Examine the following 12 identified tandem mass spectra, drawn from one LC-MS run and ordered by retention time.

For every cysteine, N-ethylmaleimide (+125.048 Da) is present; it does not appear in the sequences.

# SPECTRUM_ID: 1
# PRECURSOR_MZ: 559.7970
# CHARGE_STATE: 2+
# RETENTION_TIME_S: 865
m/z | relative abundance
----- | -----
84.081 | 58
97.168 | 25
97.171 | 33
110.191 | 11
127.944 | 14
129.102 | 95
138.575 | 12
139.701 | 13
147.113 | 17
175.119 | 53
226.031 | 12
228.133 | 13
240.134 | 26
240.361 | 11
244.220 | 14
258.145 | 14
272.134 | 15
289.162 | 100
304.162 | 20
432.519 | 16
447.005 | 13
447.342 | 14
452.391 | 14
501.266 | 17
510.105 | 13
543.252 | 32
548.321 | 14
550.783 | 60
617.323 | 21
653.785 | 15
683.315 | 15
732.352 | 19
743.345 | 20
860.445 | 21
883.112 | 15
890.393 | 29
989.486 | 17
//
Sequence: KEKDALEER picked at isotope +1
P(correct): 99%
Precursor neutral mass: 1117.579 Da (M+1 peak)
Fragment annotation:
imm(K-NH3) 84.081
y1 175.119
b2-H2O 240.134
b2 258.145
y2 304.162
b4 501.266
precursor-NH3^2 550.783
y5 617.323
y6 732.352
y7 860.445
y8 989.486

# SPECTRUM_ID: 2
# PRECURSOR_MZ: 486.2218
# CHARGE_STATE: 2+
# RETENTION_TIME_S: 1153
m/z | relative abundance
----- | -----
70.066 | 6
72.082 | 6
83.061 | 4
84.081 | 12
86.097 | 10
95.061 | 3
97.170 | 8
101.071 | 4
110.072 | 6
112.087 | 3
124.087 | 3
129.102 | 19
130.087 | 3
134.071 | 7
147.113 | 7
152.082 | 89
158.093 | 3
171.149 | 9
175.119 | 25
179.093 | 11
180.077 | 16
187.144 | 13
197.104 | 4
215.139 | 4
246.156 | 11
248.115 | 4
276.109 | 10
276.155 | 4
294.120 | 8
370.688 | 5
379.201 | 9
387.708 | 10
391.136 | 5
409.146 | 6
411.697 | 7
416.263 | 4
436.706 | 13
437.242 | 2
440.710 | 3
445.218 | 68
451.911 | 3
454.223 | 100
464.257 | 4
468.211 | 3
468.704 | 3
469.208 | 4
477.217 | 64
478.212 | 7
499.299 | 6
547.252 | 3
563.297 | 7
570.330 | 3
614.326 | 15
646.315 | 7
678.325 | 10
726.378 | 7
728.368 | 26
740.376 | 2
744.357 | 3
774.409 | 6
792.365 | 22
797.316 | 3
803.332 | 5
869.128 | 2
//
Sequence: [Acetyl]-HNDM[Oxidation]QIR
P(correct): 90%
Precursor neutral mass: 970.429 Da
Fragment annotation:
imm(L/I) 86.097
imm(Q) 101.071
imm(H) 110.072
imm(R-NH3) 112.087
a1 152.082
y1-NH3 158.093
y1 175.119
b1 180.077
b2-H2O 276.109
b2 294.120
b3-H2O 391.136
b3 409.146
y3 416.263
precursor-CH4SO^2 454.223
precursor-H2O^2 477.217
y4-CH4SO 499.299
y4 563.297
y5-CH4SO 614.326
y5 678.325
y6-CH4SO 728.368
y6 792.365

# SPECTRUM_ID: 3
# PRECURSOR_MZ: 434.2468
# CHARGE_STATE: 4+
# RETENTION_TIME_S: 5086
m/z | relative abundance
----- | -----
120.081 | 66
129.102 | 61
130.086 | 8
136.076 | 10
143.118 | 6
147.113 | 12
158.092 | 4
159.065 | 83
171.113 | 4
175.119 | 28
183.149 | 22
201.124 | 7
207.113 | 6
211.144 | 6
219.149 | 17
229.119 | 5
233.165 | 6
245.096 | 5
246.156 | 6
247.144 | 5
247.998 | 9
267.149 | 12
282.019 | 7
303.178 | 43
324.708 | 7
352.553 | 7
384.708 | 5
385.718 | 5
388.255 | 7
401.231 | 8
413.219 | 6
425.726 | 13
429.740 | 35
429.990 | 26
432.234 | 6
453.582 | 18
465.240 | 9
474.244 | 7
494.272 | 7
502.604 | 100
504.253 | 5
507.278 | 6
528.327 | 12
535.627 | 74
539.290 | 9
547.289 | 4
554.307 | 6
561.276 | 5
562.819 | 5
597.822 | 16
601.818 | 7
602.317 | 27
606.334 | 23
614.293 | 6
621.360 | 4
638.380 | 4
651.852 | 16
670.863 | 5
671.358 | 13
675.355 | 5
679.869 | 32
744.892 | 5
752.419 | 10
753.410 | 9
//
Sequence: KVFFSSIRPPRDQR picked at isotope +1
P(correct): 99%
Precursor neutral mass: 1732.958 Da (M+1 peak)
Fragment annotation:
imm(F) 120.081
y1-NH3 158.092
y1 175.119
SI internal 201.124
b2-NH3 211.144
VF-CO internal 219.149
VF internal 247.144
y2 303.178
y6^2 384.708
precursor-NH3^4 429.740
precursor-NH3^4 13C 429.990
y11^3 453.582
y12^3 502.604
y13^3 535.627
y9-NH3^2 554.307
y9^2 562.819
y10-NH3^2 597.822
y10^2 606.334
y11-H2O^2 670.863
y5 671.358
y11^2 679.869
y12-NH3^2 744.892
y12^2 753.410

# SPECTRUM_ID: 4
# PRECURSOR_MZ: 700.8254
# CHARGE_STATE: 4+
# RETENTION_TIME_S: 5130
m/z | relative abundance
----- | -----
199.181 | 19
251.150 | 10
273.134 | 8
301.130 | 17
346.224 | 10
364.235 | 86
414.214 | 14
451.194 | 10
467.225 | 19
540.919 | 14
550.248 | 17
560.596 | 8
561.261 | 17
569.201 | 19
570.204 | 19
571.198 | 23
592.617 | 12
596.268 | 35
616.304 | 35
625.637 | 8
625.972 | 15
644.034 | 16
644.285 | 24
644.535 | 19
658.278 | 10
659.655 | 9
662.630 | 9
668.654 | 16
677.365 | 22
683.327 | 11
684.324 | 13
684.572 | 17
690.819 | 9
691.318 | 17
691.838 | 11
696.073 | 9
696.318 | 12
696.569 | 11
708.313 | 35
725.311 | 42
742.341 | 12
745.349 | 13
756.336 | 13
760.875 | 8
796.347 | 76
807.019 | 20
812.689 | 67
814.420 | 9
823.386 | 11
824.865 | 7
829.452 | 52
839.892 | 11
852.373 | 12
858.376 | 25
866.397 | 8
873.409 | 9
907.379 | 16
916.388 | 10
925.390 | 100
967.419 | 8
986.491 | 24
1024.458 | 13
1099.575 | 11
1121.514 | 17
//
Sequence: LLHPTDHHQNKECPVEAEEYER picked at isotope +1
P(correct): 99%
Precursor neutral mass: 2799.272 Da (M+1 peak)
Fragment annotation:
a2 199.181
LH internal 251.150
b3-H2O 346.224
b3 364.235
HPTD internal 451.194
y3 467.225
y9^2 561.261
b14^3 592.617
y4 596.268
b15^3 625.637
b15^3 13C 625.972
y20^4 644.034
y20^4 13C 644.285
y20^4 13C2 644.535
y15^3 662.630
b16^3 668.654
b6 677.365
precursor-H2O^4 696.073
precursor-NH3^4 696.318
precursor-NH3^4 13C 696.569
y16^3 708.313
y5 725.311
y6 796.347
y19^3 812.689
b7 814.420
b13^2 839.892
y13-NH3^2 852.373
y20^3 858.376
y7-H2O 907.379
y14-NH3^2 916.388
y7 925.390
y8 1024.458
y9 1121.514

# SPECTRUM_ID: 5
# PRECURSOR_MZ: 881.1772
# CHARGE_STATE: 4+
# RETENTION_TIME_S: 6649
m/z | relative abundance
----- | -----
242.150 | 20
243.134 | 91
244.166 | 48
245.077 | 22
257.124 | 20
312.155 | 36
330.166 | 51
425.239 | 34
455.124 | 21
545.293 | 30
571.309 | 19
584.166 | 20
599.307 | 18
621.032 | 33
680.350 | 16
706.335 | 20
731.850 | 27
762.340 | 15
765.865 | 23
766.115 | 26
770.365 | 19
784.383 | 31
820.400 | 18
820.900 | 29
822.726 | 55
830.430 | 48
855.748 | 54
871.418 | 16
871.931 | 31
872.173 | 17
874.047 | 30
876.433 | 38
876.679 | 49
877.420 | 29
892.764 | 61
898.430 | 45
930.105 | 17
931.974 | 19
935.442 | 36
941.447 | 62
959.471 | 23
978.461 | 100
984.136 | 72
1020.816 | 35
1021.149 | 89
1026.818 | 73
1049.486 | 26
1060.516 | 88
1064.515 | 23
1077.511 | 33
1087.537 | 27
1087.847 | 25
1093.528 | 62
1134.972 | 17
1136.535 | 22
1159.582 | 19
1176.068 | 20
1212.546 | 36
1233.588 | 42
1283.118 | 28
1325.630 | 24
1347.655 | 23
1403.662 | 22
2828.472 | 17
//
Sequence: IESLQQEQVDSSAQDERTSAKLEEIQSENTK picked at isotope +1
P(correct): 85%
Precursor neutral mass: 3520.680 Da (M+1 peak)
Fragment annotation:
LQ internal 242.150
b2 243.134
DE internal 245.077
QQ internal 257.124
b3-H2O 312.155
b3 330.166
b4-H2O 425.239
b5 571.309
y6 706.335
y21^3 784.383
y29^4 820.400
y22^3 822.726
y23^3 855.748
precursor-H2O^4 876.433
precursor-NH3^4 876.679
y24^3 898.430
y16^2 931.974
y25^3 941.447
y26^3 984.136
y27^3 1026.818
y28^3 1064.515
y9 1077.511
y29^3 1093.528
y30^3 1136.535
y21^2 1176.068
y22^2 1233.588
y23^2 1283.118

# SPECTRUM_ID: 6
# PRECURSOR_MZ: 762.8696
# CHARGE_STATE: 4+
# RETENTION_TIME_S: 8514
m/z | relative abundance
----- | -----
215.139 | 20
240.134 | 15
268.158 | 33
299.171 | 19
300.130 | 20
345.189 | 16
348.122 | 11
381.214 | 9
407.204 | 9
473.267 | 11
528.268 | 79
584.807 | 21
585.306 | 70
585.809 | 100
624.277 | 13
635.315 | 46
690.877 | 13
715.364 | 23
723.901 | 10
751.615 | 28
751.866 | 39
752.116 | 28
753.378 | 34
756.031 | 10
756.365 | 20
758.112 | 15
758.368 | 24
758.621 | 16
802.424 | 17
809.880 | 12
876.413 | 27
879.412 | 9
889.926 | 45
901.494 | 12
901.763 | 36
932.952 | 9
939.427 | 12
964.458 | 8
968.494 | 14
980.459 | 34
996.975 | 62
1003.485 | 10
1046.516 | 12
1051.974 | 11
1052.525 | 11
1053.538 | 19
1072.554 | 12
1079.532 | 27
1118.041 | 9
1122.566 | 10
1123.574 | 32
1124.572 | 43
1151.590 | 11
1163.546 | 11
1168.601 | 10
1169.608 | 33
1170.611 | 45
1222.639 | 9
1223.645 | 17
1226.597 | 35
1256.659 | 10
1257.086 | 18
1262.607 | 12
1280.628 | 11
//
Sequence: TSRPISFRPQSGDYADVDLEYDRFGR picked at isotope +1
P(correct): 90%
Precursor neutral mass: 3047.449 Da (M+1 peak)
Fragment annotation:
y4^2 268.158
b3 345.189
y6^2 407.204
b8^2 473.267
y8^2 528.268
y10^2 635.315
b13^2 715.364
precursor-H2O^4 758.112
precursor-NH3^4 758.368
precursor-NH3^4 13C 758.621
y13^2 809.880
b16^2 889.926
y23^3 901.763
y16^2 939.427
b18^2 996.975
y18^2 1051.974
b20^2 1118.041
b22^2 1257.086

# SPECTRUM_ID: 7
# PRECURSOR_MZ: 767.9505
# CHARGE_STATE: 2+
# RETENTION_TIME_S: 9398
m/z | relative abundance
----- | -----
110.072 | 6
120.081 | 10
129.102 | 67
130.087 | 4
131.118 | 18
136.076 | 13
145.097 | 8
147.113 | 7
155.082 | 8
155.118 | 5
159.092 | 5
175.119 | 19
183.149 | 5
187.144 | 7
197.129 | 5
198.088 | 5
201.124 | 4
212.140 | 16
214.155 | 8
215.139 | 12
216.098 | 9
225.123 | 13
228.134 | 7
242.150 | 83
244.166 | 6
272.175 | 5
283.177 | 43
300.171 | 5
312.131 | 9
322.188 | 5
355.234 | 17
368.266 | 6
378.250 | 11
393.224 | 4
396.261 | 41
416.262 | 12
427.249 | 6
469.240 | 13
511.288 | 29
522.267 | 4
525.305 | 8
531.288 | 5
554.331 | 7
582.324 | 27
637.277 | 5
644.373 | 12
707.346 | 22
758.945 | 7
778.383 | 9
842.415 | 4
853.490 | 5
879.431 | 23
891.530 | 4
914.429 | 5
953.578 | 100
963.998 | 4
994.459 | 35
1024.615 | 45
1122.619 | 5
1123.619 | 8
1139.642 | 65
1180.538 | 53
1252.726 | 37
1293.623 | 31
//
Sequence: [Delta:H(2)C(2)]-AGKIDAPLVLDQLR
P(correct): 90%
Precursor neutral mass: 1533.886 Da
Fragment annotation:
b2 155.082
y1 175.119
QL-CO internal 214.155
QL internal 242.150
b3 283.177
a4 368.266
b4-H2O 378.250
b4 396.261
y3 416.262
b5 511.288
y4 531.288
a6 554.331
b6 582.324
y5 644.373
precursor-H2O^2 758.945
b9 891.530
y8 953.578
y9 1024.615
y10-NH3 1122.619
y10 1139.642
y11 1252.726

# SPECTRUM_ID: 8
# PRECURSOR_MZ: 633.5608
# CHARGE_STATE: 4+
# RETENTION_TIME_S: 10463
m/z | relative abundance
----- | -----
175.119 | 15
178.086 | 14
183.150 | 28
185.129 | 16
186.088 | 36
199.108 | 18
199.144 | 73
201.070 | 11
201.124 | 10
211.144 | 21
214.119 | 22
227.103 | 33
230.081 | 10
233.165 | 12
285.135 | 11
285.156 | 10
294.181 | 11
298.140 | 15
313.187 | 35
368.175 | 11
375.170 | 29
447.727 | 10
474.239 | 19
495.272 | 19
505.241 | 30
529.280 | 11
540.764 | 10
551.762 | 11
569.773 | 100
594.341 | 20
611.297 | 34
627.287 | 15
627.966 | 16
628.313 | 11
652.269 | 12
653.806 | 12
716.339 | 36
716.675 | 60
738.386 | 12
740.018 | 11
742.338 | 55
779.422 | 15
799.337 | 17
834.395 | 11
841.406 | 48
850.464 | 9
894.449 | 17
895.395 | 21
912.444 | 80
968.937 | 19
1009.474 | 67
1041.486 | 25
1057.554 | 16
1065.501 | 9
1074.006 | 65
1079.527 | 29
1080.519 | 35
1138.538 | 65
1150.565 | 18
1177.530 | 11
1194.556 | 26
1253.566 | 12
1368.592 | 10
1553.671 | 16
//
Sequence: VVNAPIFHVNADDPEAVMHVCK picked at isotope +1
P(correct): 99%
Precursor neutral mass: 2530.214 Da (M+1 peak)
Fragment annotation:
PI-CO internal 183.150
NA internal 186.088
PE-CO internal 199.108
b2 199.144
PI internal 211.144
VN internal 214.119
PE internal 227.103
FH internal 285.135
VNA internal 285.156
PEA internal 298.140
b3 313.187
VMH internal 368.175
y2 375.170
y3 474.239
PIFH internal 495.272
y9^2 569.773
PIFHV internal 594.341
y4 611.297
y10^2 627.287
y18^3 716.339
y18^3 13C 716.675
y19^3 740.018
y5 742.338
y6 841.406
y15^2 895.395
y7 912.444
y16^2 968.937
y8 1041.486
y18-NH3^2 1065.501
y18^2 1074.006
y9 1138.538
y10 1253.566
y11 1368.592
y13 1553.671

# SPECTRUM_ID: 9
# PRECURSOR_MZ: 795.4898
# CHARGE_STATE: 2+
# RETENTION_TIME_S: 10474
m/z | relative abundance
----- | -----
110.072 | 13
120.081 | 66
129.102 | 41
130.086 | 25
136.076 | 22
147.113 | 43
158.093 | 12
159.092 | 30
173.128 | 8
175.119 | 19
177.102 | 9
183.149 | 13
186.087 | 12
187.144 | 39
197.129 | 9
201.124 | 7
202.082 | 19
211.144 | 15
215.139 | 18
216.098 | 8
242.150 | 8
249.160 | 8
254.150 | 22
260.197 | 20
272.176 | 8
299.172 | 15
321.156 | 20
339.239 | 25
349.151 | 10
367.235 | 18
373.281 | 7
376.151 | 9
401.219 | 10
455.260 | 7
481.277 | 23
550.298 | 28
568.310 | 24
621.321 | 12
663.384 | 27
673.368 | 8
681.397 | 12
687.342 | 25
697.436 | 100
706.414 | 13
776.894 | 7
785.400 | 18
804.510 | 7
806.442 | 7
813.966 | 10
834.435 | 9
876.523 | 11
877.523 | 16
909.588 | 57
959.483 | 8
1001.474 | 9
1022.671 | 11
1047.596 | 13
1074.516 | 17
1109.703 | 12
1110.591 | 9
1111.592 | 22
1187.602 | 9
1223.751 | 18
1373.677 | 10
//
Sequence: [Delta:H(2)C(2)]-LGGINSILVPSIRPK
P(correct): 85%
Precursor neutral mass: 1588.965 Da
Fragment annotation:
y1-H2O 129.102
y1-NH3 130.086
y1 147.113
b2 197.129
b3 254.150
a4 339.239
b4 367.235
b5 481.277
b6-H2O 550.298
b6 568.310
b7-H2O 663.384
b7 681.397
y6 697.436
b9-NH3 876.523
y8 909.588
y9 1022.671
y10 1109.703
y11 1223.751

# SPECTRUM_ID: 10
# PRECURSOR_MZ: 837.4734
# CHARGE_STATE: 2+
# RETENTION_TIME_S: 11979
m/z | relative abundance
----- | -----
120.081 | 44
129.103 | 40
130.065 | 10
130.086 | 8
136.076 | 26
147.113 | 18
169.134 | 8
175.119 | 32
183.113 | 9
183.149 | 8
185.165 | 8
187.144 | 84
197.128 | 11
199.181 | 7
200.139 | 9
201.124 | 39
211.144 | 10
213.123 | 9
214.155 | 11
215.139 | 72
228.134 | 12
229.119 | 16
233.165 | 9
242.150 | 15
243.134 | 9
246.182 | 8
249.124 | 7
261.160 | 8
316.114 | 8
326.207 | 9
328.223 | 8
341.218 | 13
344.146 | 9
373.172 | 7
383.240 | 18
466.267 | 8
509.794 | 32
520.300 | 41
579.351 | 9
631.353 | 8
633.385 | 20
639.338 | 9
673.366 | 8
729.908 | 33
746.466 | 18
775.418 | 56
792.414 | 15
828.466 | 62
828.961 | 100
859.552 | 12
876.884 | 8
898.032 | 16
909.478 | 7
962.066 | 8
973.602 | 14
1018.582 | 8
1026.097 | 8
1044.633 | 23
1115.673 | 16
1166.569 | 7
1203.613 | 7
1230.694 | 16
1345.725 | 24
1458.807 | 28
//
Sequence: TILDDAANLLIHHVK picked at isotope +1
P(correct): 99%
Precursor neutral mass: 1672.932 Da (M+1 peak)
Fragment annotation:
y1-H2O 129.103
y1-NH3 130.086
y1 147.113
a2 187.144
b2-H2O 197.128
NL-CO internal 200.139
LD-CO internal 201.124
b2 215.139
NL internal 228.134
LD internal 229.119
y2 246.182
b3 328.223
NLL internal 341.218
LDD internal 344.146
y3 383.240
y4 520.300
y5 633.385
y12^2 673.366
y13^2 729.908
y6 746.466
precursor-NH3^2 828.466
precursor-NH3^2 13C 828.961
y7 859.552
y8 973.602
y9 1044.633
y10 1115.673
y11 1230.694
y12 1345.725
y13 1458.807

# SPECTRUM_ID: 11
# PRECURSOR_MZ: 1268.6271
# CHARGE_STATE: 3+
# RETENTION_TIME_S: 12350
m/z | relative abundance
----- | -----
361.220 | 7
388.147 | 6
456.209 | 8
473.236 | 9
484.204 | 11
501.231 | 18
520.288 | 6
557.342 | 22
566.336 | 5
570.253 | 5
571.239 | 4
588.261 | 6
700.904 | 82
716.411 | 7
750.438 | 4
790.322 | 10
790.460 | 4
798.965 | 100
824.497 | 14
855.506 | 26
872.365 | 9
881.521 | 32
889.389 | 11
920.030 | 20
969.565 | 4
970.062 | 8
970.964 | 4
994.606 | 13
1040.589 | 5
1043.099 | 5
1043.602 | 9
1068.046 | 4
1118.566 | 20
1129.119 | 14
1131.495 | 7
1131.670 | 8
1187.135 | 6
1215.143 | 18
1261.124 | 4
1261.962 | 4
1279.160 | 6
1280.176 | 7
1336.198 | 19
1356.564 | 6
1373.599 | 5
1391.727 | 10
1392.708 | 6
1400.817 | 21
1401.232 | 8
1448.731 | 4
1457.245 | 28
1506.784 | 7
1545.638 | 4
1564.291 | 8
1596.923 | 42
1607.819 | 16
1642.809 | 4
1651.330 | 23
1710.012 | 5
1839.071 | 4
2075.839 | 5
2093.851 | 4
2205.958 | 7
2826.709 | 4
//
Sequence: ASDNLSSDVNQNQGDGDFVEIPVPTAHLGPGLPVSVR picked at isotope +2
P(correct): 99%
Precursor neutral mass: 3802.859 Da (M+2 peak)
Fragment annotation:
y3 361.220
b4 388.147
a5 473.236
b5-NH3 484.204
b5 501.231
PTAHL internal 520.288
y5 557.342
y11^2 566.336
b6-H2O 570.253
b6-NH3 571.239
b6 588.261
y14^2 700.904
y15^2 750.438
b8 790.322
y16-NH3^2 790.460
y16^2 798.965
y8 824.497
y17^2 855.506
b9-NH3 872.365
y9 881.521
b9 889.389
y18^2 920.030
y19^2 969.565
y19^2 13C 970.062
y10 994.606
y20^2 1043.099
y20^2 13C 1043.602
y22^2 1129.119
b11 1131.495
y11 1131.670
y24^2 1215.143
precursor-H2O^3 1261.962
y26^2 1336.198
b13-NH3 1356.564
b13 1373.599
y27-NH3^2 1391.727
y14 1400.817
y28-NH3^2 1448.731
y28^2 1457.245
y29^2 1506.784
b15 1545.638
y30^2 1564.291
y16 1596.923
y31^2 1607.819
y32-NH3^2 1642.809
y32^2 1651.330
y17 1710.012
b20-NH3 2075.839
b21 2205.958

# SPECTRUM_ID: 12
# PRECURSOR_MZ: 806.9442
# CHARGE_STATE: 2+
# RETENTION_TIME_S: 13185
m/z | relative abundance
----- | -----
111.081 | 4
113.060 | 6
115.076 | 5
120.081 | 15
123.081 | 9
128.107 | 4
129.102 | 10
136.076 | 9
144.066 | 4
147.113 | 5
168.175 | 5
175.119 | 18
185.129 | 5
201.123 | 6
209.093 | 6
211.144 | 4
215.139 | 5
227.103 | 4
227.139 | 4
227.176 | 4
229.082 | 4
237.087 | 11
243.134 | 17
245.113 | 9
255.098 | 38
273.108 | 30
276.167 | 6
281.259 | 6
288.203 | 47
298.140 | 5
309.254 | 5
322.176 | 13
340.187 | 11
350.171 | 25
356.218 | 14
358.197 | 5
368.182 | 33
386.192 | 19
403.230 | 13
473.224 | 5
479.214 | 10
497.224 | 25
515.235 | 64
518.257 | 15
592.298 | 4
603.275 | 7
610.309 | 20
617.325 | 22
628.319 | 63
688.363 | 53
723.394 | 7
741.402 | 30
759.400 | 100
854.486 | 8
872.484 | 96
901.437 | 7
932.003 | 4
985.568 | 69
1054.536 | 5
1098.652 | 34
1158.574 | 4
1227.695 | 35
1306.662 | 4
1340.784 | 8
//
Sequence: [Acetyl]-ETIELLIAAVDDLR
P(correct): 85%
Precursor neutral mass: 1611.874 Da
Fragment annotation:
a1 144.066
y1 175.119
IA internal 185.129
TI internal 215.139
LL internal 227.176
IE internal 243.134
a2 245.113
b2-H2O 255.098
b2 273.108
y2 288.203
IEL internal 356.218
a3 358.197
b3-H2O 368.182
b3 386.192
y3 403.230
b4-H2O 497.224
b4 515.235
y4 518.257
b5-H2O 610.309
y5 617.325
b5 628.319
y6 688.363
b6-H2O 723.394
b6 741.402
y7 759.400
b7 854.486
y8 872.484
y9 985.568
y10 1098.652
y11 1227.695
y12 1340.784

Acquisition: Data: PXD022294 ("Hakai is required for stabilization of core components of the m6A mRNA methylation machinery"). This sample is of Drosophila melanogaster origin. S2R+ cells depleted by dsRNA over 6 days, MG132 for 6 h before RIPA lysis; SILAC heavy/light lysates mixed 1:1, in-gel trypsin digestion, C18 StageTips; LC-MS/MS on Q Exactive Plus, MaxQuant quantification. Recorded for this sample: strain: S2R+; material: cells; genotype: control knockdown (lacZ dsRNA). Proteolysis: trypsin. The measurements used Q Exactive Plus as the mass spectrometer and HCD for fragmentation.